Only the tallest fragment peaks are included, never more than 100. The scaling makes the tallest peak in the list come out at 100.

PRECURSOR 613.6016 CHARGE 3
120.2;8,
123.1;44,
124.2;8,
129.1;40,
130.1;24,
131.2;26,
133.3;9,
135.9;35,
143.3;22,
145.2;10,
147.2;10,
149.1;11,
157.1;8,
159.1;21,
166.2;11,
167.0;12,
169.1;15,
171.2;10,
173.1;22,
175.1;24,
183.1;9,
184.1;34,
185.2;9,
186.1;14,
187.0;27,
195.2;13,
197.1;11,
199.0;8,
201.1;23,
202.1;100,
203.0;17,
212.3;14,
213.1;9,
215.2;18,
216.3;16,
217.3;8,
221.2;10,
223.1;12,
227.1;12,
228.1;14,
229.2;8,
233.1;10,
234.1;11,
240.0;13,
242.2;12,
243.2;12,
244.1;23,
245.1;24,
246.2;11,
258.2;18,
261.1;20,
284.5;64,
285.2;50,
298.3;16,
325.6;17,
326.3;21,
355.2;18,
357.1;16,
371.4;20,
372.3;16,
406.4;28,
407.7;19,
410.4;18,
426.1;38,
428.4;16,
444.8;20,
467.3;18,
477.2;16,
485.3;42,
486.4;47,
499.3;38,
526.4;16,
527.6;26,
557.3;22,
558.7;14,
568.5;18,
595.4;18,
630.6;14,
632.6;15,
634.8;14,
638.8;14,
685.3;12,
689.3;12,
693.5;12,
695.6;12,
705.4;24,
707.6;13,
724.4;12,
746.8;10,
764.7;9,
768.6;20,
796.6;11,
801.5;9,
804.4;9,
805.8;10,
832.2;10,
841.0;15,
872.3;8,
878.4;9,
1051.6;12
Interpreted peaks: no ion series assigned
First choice: not identified

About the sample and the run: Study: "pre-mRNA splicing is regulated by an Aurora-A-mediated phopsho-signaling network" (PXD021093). Source species: Homo sapiens. Conditions of this sample: strain: U2OS; material: whole cell extract; treatment: paclitaxel (mitotic arrest); dose: 1 µg/ml; time: 18 h; extract: anti-GFP affinity purification, on-bead digest. Cleavage enzyme: trypsin. The data come from Orbitrap Fusion. Fragment masses are of low resolution, good to about 0.5 m/z.